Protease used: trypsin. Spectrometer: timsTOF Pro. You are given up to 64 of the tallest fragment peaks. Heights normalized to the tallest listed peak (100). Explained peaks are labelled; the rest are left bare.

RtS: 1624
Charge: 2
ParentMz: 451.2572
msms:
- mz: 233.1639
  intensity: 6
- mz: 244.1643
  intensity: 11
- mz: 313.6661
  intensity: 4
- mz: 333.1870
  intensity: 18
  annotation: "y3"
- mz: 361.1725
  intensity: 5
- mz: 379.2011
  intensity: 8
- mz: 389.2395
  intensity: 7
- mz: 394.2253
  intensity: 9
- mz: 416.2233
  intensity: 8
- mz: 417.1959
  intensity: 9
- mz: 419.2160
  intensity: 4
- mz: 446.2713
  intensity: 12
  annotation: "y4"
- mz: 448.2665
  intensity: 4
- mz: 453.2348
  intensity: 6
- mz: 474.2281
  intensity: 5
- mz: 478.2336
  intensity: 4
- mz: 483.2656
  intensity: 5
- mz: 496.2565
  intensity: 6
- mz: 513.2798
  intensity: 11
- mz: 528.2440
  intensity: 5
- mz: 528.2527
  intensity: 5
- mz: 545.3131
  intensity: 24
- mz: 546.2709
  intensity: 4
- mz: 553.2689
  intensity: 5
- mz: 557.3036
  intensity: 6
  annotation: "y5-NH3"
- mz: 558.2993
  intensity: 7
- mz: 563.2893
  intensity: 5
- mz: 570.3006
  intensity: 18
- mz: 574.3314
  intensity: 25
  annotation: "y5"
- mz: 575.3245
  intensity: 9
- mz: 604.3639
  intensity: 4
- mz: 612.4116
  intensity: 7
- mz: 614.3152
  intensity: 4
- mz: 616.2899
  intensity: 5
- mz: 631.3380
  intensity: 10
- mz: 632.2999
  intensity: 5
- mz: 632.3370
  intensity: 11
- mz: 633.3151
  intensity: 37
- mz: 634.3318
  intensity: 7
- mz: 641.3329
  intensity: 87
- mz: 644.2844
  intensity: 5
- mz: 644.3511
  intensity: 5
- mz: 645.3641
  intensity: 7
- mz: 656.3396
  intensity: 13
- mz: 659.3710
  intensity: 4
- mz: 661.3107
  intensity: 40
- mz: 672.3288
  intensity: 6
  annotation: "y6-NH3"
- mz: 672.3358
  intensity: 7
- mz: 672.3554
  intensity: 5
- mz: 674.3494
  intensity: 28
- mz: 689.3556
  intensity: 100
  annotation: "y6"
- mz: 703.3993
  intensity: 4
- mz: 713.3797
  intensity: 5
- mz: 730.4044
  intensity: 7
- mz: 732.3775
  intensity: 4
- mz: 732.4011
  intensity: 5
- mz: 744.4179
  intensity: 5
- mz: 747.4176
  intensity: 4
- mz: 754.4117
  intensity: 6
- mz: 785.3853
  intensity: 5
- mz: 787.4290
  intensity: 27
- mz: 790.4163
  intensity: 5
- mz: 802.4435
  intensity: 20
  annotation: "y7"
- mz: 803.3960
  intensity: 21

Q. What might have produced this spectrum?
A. VLDQIASR
Match probability: 0.99

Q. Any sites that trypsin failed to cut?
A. No, none.

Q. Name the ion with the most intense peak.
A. For m/z 689.3556, the assignment is y6: the last 6 residues (DQIASR), charge 1+.